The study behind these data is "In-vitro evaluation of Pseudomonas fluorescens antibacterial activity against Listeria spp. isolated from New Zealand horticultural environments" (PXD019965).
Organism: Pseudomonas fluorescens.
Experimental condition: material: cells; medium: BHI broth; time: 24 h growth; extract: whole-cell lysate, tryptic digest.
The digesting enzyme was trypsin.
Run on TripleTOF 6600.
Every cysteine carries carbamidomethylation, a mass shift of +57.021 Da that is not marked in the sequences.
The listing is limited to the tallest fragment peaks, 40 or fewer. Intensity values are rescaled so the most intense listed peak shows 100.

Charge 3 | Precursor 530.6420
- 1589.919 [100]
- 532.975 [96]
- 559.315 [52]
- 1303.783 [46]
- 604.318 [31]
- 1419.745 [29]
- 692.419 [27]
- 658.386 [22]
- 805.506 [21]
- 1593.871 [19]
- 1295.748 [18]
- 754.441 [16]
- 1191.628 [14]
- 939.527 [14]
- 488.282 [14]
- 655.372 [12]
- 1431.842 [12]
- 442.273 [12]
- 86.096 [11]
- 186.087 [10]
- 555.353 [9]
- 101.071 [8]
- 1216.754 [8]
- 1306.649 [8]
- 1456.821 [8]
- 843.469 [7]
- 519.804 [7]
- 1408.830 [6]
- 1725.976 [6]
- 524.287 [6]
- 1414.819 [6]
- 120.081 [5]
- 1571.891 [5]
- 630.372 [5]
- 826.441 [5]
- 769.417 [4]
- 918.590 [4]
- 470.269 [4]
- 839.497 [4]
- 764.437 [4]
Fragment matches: 442.273 y4+, 555.353 y5+ +L, 692.419 y6+ +H, 805.506 y7+ +L, 918.590 y8+ +I, 1216.754 y11+ +GQL, 1303.783 y12+ +S, 1431.842 y13+ +Q, 1414.819 y13-NH3+, 1589.919 precursor+, 86.096 L/I immonium, 101.071 Q immonium
Peptide matches:
#1 ASQSGQLILHLPAVR	0.99
Mods: none | Formula: C70H120N22O20 | Intensity explained: 38% | Cleavages seen: 8 of 14 | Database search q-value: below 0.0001 | Precursor neutral mass: 1588.904 Da